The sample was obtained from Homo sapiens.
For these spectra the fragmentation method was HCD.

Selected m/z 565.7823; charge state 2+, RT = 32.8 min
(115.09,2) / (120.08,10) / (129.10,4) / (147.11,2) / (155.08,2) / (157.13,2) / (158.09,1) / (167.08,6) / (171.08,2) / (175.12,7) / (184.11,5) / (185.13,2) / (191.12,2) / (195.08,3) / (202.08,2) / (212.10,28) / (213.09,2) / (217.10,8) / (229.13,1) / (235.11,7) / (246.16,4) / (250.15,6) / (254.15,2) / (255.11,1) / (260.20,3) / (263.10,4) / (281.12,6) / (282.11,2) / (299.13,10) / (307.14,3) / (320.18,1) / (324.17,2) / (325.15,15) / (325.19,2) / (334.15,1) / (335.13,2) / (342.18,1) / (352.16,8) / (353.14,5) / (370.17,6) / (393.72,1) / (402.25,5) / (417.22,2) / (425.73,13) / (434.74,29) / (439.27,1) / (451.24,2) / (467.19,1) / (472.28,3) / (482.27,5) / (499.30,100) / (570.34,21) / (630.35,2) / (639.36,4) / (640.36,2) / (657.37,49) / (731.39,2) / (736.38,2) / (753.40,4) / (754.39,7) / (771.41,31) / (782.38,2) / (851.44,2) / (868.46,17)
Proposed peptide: FDPNSAPGVAR (99%)
Precursor error: -1.4 ppm | Matched intensity: 80% | Bond coverage: 8 of 10 | Precursor neutral mass: 1129.550 Da | Stretches of unproven order: F1-D2, G8-V9
Annotated peaks:
(115.09,2) "unassigned" / (120.08,10) "imm F" / (129.10,4) "unassigned" / (147.11,2) "unassigned" / (155.08,2) "int. PG" / (157.13,2) "unassigned" / (158.09,1) "y1-NH3" / (167.08,6) "unassigned" / (171.08,2) "unassigned" / (175.12,7) "y1" / (184.11,5) "int. PN-CO" / (185.13,2) "unassigned" / (191.12,2) "unassigned" / (195.08,3) "unassigned" / (202.08,2) "int. NS" / (212.10,28) "int. PN" / (213.09,2) "int. DP" / (217.10,8) "unassigned" / (229.13,1) "y2-NH3" / (235.11,7) "a2" / (246.16,4) "y2" / (250.15,6) "y5^2+" / (254.15,2) "int. PGV" / (255.11,1) "unassigned" / (260.20,3) "unassigned" / (263.10,4) "b2" / (281.12,6) "int. PNS-H2O" / (282.11,2) "unassigned" / (299.13,10) "int. PNS" / (307.14,3) "unassigned" / (320.18,1) "y7-H2O^2+" / (324.17,2) "unassigned" / (325.15,15) "unassigned" / (325.19,2) "int. APGV" / (334.15,1) "unassigned" / (335.13,2) "unassigned" / (342.18,1) "unassigned" / (352.16,8) "unassigned" / (353.14,5) "unassigned" / (370.17,6) "int. PNSA" / (393.72,1) "unassigned" / (402.25,5) "y4" / (417.22,2) "unassigned" / (425.73,13) "y9-H2O^2+" / (434.74,29) "y9^2+" / (439.27,1) "unassigned" / (451.24,2) "unassigned" / (467.19,1) "unassigned" / (472.28,3) "unassigned" / (482.27,5) "y5-NH3" / (499.30,100) "y5" / (570.34,21) "y6" / (630.35,2) "unassigned" / (639.36,4) "y7-H2O" / (640.36,2) "unassigned" / (657.37,49) "y7" / (731.39,2) "unassigned" / (736.38,2) "unassigned" / (753.40,4) "y8-H2O" / (754.39,7) "y8-NH3" / (771.41,31) "y8" / (782.38,2) "unassigned" / (851.44,2) "y9-NH3" / (868.46,17) "y9"